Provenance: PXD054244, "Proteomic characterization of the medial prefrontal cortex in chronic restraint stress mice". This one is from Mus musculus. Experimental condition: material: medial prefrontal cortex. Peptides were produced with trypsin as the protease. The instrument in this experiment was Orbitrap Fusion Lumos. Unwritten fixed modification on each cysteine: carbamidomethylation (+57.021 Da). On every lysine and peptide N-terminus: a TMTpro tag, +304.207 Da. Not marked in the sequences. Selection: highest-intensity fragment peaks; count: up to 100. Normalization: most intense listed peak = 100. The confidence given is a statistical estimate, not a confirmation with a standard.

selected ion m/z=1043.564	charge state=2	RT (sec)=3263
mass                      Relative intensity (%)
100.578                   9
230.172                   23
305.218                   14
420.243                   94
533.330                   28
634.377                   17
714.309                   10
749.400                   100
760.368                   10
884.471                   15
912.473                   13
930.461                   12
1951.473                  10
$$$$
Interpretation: DLHPRDIDAFWLQR, probability 0.60; else anything else, probability 0.40
Labelled peaks: {"y5": 749.400, "b1": 420.243, "b2": 533.330}